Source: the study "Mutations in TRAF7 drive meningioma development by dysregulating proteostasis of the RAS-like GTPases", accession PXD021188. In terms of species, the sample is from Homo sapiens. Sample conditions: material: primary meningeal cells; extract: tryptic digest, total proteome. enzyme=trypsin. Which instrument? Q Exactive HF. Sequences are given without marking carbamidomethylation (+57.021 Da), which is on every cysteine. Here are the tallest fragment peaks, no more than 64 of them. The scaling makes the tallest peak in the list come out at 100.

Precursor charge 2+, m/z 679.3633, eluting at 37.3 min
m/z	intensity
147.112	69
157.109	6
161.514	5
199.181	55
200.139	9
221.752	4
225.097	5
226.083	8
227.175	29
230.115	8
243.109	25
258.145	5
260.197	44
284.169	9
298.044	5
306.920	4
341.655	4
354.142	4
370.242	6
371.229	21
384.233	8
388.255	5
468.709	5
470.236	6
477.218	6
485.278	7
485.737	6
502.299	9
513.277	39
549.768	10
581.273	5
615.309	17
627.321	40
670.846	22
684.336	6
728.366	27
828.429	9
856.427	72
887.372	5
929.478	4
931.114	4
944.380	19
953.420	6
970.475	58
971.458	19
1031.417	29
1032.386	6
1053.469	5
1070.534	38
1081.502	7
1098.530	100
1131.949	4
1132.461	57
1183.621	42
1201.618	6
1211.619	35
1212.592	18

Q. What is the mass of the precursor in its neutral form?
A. Result 1356.712 Da; calc: (m/z − 1.00728) × 2.

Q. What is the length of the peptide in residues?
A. A total of 11 residues.

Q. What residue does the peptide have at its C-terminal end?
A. It is lysine (K).

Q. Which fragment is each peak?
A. y1 = 147.11, int(TQ) = 230.12, int(QN) = 243.11, y2 = 260.20, y3-H2O = 370.24, y3-NH3 = 371.23, b3 = 384.23, y3 = 388.26, b8++ = 485.74, y4 = 502.30, b4 = 513.28, b9++ = 549.77, b5 = 627.32, precursor-NH3++ = 670.85, b6 = 728.37, y7-NH3 = 828.43, b7 = 856.43, b8 = 970.48, a9 = 1070.53, b9-NH3 = 1081.50, b9 = 1098.53, a10 = 1183.62, y10 = 1201.62, b10 = 1211.62

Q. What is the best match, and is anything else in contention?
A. RNLENTQNQIK
How sure: 0.99
Could also be: none found